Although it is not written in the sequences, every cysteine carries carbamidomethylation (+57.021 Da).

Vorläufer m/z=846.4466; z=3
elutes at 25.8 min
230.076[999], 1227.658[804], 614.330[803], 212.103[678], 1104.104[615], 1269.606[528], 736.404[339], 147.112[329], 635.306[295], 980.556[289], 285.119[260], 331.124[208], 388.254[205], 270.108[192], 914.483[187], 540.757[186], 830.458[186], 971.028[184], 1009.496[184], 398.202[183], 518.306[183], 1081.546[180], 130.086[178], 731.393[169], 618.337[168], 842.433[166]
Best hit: DNTPAVIHYSIVPGDKVEVDVAAK
Match confidence: 45%
Could also be: DNTPAVIHYSLVPGDKVEVDVAAK, 45%
Neutral mass: 2536.318 Da
Peak assignments under the best match:
y1-NH3	130.086
y1	147.112
b2	230.076
int PGD	270.108
b3	331.124
y4	388.254
int PGDK	398.202
int PAVIH	518.306
b10-H2O++	540.757
y12++	614.330
y7	731.393
y21+++	736.404
y8	830.458
y21++	1104.104
y12	1227.658

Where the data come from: Proteolysis: trypsin. The peptides were measured on Orbitrap Astral.